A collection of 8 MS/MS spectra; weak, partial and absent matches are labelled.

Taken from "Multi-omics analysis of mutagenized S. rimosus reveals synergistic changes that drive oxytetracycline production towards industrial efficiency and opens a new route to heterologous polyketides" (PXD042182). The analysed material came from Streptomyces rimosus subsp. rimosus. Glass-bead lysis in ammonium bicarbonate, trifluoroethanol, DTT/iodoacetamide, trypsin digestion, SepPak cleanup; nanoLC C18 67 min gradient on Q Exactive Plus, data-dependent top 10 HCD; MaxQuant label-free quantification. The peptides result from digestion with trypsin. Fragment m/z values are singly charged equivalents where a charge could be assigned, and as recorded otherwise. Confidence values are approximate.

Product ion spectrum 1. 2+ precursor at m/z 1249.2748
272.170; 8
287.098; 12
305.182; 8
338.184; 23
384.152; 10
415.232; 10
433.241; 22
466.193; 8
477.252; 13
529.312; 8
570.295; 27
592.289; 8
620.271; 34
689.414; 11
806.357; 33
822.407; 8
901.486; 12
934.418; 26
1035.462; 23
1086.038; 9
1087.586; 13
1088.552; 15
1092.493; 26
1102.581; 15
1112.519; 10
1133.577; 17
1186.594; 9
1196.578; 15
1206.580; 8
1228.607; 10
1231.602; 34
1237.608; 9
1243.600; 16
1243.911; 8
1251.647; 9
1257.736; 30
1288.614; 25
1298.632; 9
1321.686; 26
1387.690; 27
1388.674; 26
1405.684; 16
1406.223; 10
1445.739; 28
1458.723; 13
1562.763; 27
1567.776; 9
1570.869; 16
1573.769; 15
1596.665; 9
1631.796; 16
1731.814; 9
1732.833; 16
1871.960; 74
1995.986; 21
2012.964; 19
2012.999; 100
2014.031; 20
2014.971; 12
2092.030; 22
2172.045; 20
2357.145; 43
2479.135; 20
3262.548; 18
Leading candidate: not identified

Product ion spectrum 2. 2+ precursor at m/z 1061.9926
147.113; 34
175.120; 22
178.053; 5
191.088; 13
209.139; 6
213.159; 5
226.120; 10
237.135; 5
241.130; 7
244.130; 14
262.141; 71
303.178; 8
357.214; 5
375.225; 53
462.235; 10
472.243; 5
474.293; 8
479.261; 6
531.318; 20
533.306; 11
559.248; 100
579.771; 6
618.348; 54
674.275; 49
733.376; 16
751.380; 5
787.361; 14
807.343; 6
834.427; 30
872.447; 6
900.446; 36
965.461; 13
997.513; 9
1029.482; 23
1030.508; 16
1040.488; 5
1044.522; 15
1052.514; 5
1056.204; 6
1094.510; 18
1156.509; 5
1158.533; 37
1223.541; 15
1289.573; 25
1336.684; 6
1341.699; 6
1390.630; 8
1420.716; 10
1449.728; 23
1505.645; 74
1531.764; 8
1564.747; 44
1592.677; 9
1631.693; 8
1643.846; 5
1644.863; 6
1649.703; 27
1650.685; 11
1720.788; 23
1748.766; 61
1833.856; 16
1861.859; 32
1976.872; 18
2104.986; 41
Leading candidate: not identified

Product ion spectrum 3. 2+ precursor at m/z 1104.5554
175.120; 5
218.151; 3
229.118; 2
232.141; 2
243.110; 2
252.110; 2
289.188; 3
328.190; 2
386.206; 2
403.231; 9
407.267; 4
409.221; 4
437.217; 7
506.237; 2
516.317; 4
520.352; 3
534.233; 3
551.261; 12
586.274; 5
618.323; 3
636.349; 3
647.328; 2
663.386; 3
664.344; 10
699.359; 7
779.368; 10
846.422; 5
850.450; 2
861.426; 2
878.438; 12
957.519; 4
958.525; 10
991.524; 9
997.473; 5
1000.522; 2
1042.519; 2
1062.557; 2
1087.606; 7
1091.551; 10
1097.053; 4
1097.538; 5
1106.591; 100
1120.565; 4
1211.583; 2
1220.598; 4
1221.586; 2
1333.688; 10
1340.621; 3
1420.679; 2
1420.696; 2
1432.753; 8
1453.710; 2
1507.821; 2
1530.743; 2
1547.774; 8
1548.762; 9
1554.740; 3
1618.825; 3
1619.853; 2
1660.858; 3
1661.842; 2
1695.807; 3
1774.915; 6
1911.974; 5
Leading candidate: none found

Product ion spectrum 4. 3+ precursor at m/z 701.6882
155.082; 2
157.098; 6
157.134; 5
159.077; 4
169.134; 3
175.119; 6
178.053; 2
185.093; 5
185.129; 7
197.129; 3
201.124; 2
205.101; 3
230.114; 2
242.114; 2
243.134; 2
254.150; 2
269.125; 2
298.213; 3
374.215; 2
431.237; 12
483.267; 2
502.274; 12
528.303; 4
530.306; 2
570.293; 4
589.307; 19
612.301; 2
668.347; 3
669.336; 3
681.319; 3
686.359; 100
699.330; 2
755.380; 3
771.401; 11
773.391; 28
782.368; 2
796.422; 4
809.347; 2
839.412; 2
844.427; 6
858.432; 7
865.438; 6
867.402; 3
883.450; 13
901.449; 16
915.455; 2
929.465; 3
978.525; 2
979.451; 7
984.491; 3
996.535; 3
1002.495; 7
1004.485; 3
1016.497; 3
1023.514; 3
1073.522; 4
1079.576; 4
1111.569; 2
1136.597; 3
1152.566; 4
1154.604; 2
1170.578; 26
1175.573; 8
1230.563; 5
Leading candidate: none found

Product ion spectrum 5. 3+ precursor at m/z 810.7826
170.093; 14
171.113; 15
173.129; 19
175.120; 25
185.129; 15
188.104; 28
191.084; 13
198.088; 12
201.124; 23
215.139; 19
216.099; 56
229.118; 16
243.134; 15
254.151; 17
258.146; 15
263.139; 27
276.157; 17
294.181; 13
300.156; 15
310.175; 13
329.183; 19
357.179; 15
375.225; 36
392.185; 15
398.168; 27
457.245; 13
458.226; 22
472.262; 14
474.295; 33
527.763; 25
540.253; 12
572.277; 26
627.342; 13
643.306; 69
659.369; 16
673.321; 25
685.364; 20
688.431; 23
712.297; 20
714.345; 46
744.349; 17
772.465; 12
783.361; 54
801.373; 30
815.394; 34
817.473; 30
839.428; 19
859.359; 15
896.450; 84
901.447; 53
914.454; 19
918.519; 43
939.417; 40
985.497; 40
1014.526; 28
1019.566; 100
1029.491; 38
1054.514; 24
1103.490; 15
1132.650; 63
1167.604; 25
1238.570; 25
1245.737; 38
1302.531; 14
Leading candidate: no confident match

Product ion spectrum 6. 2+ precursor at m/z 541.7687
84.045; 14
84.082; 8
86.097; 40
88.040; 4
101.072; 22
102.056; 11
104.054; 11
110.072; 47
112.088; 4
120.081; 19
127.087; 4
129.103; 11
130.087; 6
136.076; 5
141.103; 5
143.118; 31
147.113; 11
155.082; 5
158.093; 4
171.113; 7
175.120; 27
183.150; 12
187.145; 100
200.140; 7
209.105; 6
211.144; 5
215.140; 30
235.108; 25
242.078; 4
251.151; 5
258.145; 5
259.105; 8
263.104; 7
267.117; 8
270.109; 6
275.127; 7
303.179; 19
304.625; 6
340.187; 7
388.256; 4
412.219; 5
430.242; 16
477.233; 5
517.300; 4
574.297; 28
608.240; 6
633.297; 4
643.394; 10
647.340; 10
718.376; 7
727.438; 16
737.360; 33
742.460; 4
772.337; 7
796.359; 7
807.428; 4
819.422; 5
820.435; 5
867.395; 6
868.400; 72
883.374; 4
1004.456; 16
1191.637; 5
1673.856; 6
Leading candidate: TIMYGNVER (80%)
Peak assignments:
84.045,immonium E-H2O
86.097,immonium L/I
102.056,immonium E
104.054,immonium M
112.088,immonium R-NH3
136.076,immonium Y
158.093,y1-NH3
175.120,y1
187.145,a2
215.140,b2
574.297,y5
737.360,y6
868.400,y7

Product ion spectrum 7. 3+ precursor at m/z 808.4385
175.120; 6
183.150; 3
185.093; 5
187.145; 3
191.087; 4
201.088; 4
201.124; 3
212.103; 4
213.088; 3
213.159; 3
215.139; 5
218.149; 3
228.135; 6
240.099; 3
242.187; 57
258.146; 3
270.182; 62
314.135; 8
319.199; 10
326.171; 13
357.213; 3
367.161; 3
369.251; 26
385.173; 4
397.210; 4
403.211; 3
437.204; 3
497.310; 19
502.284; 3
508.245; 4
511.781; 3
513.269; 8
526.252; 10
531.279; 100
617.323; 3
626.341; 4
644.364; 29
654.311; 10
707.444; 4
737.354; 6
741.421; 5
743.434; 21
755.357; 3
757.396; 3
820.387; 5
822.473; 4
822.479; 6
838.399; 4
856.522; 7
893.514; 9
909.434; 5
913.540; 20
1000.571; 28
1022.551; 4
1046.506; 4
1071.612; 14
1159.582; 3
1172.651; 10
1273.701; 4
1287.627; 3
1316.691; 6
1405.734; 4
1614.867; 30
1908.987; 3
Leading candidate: unknown

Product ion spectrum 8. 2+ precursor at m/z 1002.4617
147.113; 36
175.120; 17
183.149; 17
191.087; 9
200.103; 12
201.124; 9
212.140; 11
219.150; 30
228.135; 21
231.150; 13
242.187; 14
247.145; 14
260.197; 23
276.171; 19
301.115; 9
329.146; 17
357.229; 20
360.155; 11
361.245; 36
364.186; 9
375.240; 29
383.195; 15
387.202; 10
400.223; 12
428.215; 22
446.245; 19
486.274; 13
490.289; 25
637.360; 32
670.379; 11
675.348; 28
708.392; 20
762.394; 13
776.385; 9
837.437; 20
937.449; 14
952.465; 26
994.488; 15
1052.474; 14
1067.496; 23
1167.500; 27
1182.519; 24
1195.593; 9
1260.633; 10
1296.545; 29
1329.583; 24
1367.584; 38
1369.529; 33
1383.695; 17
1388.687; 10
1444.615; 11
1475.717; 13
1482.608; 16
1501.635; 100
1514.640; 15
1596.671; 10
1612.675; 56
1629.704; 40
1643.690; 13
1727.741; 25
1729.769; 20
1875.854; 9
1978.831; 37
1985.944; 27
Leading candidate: no reliable match